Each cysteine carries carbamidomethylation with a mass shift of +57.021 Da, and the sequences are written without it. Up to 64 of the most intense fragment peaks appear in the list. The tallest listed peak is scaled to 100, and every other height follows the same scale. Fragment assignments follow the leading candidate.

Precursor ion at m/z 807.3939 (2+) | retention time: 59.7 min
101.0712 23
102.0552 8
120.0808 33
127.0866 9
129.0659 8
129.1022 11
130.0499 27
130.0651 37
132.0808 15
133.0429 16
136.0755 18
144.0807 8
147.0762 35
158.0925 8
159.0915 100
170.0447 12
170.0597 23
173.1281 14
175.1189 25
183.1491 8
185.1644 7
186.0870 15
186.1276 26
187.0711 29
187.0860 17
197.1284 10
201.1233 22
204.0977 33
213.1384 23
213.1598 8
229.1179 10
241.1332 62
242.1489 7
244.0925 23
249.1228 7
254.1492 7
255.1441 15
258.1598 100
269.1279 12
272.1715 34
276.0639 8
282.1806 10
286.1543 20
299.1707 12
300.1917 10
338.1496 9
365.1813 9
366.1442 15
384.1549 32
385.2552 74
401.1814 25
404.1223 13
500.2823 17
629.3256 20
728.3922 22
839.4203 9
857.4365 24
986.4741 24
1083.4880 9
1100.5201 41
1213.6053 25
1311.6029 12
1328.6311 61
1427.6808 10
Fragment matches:
258.1598 a2
159.0915 imm(W)
385.2552 y3
1328.6311 y11
1100.5201 y9
272.1715 y2
175.1189 y1
1213.6053 y10
401.1814 b3
986.4741 y8
857.4365 y7
244.0925 NE internal
201.1233 DL-CO internal
728.3922 y6
286.1543 b2
629.3256 y5
500.2823 y4
255.1441 y2-NH3
1311.6029 y11-NH3
229.1179 DL internal
1083.4880 y9-NH3
839.4203 y7-H2O
102.0552 imm(E)
158.0925 y1-NH3
Suggested sequence: WVDLNEEVEDLPR - firm
PTMs: none
Formula: C71H108N18O25
Theoretical neutral mass: 1612.7733 Da
Error: -0.0 ppm
Explained intensity: 51%
Cleavages seen: 11 of 12
From protein: Uncharacterized protein (Synpcc7942_0362, Q31RC5)
Position in protein: 87-99
Species: Synechococcus elongatus
Precursor neutral mass: 1612.773 Da
Cleavage: one end was not made by the enzyme
Order not shown by the fragments: W1-V2

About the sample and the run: In terms of species, the sample is from Synechococcus elongatus PCC 7942 = FACHB-805. Sample details: strain: PCC 7942; material: isolated thylakoid membranes; genotype: wild type; medium: BG11; treatment: growth light (40 µmol photons m-2 s-1); time: 14 days. Protein digestion was performed with trypsin. Recorded on Q Exactive.